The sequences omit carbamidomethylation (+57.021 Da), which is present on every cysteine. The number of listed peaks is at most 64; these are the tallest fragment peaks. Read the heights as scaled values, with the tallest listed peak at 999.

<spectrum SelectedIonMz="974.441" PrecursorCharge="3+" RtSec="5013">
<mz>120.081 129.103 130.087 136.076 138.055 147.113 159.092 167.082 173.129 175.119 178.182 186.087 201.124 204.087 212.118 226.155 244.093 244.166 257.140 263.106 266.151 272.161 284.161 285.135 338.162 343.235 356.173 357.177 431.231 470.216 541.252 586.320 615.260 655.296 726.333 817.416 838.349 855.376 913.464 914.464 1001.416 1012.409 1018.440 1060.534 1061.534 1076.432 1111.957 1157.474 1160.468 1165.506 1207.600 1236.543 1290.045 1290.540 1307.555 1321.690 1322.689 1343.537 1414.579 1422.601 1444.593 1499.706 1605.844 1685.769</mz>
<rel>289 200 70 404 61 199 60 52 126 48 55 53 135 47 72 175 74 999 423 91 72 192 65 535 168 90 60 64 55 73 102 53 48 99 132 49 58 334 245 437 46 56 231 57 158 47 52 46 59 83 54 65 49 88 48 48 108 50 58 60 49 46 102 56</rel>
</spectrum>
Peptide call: HFANANAEYFAADYESAEQALNEVPK plus a sodium ion in place of a proton (+21.982 Da), site not determined
Match confidence: 90%
Ions assigned: imm. F at 120.081, y1-H2O at 129.103, y1-NH3 at 130.087, imm. Y at 136.076, y1 at 147.113, int(AN) at 186.087, y2-H2O at 226.155, int(NE) at 244.093, y2 at 244.166, a2 at 257.140, b2 at 285.135, b3-H2O at 338.162, y3 at 343.235, b3 at 356.173, int(LNE) at 357.177, b4 at 470.216, b5 at 541.252, y5 at 586.320, b6 at 655.296, b7 at 726.333, b8-NH3 at 838.349, b8 at 855.376, b9-NH3 at 1001.416, b18²⁺ at 1012.409, b9 at 1018.440, b19²⁺ at 1076.432, b20²⁺ at 1111.957, b10 at 1165.506, y11 at 1207.600, b11 at 1236.543, b23²⁺ at 1290.045, b23²⁺ 13C at 1290.540, b13 at 1422.601, y13 at 1499.706, y15 at 1685.769

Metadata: The digestion used trypsin. The mass spectrometer used was Orbitrap Fusion Lumos, with HCD as the fragmentation method.